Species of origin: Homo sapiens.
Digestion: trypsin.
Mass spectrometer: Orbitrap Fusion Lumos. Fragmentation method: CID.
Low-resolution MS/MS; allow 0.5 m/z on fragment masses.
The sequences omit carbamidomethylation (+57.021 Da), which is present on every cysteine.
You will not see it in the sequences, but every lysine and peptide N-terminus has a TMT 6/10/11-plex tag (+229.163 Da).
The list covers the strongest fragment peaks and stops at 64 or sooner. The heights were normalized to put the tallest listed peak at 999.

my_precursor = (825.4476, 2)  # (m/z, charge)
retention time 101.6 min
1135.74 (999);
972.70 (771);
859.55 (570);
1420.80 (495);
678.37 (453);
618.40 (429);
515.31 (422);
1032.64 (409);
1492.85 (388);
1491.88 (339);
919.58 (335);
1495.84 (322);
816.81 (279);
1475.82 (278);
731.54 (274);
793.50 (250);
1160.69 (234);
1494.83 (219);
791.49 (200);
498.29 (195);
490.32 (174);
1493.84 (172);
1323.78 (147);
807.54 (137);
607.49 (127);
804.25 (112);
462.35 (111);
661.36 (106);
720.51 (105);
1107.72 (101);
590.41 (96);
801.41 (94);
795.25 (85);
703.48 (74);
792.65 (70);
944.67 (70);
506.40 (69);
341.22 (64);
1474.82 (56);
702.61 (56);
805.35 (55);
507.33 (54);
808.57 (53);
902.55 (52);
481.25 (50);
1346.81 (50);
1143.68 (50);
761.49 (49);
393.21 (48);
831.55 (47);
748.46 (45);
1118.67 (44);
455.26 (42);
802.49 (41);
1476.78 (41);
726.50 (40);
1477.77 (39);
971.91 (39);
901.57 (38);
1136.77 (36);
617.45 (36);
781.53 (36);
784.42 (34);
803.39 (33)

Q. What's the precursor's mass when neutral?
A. 1648.881 Da [(m/z − 1.00728) × 2].

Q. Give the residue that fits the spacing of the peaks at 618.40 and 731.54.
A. The match is leucine or isoleucine (L/I): gap 113.14, residue mass 113.08.

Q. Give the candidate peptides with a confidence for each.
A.
  PYQLQIYPNER | 0.99

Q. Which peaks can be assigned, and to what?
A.
- 462.35: a2
- 490.32: b2
- 498.29: y4-NH3
- 515.31: y4
- 590.41: a3
- 618.40: b3
- 661.36: y5-NH3
- 678.37: y5
- 703.48: a4
- 731.54: b4
- 791.49: y6
- 792.65: y6 13C
- 816.81: precursor-H2O 2+
- 831.55: a5
- 859.55: b5
- 901.57: y7-H2O
- 902.55: y7-NH3
- 919.58: y7
- 944.67: a6
- 972.70: b6
- 1032.64: y8
- 1107.72: a7
- 1118.67: b7-NH3
- 1135.74: b7
- 1136.77: b7 13C
- 1143.68: y9-NH3
- 1160.69: y9
- 1323.78: y10
- 1346.81: b9
- 1475.82: b10
- 1476.78: b10 13C

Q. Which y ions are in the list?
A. y4, y5, y6, y7, y8, y9 and y10.